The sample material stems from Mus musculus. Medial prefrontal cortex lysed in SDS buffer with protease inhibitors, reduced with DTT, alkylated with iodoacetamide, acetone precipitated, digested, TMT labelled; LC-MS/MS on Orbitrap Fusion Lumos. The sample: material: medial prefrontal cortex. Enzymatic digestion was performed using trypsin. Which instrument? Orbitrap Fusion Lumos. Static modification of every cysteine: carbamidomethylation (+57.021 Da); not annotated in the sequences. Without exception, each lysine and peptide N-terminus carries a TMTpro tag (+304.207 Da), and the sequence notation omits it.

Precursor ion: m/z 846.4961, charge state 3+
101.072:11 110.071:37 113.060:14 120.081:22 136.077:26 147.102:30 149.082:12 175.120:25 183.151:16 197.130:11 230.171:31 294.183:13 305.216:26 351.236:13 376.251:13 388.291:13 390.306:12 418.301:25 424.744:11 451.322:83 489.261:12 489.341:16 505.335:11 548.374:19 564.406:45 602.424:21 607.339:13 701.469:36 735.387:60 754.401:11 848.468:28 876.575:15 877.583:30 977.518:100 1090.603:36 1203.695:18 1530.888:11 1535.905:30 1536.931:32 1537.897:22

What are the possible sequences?
1. TVDDLEIIYDELLHIK, 90%

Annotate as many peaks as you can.
977.518 -> b6, 451.322 -> y1, 735.387 -> b4, 564.406 -> y2, 110.071 -> immonium H, 701.469 -> y3, 1090.603 -> b7, 848.468 -> b5, 136.077 -> immonium Y, 305.216 -> cleaved tag, 1203.695 -> b8, 351.236 -> y3^2+, 505.335 -> b2

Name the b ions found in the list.
b2, b4, b5, b6, b7 and b8.

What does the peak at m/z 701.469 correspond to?
m/z 701.469 is due to y3, that is, the last 3 residues (HIK), charge 1+.

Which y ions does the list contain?
y1, y2 and y3.

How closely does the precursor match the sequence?
By calculation the m/z is 846.4835, which means an error of +14.9 ppm.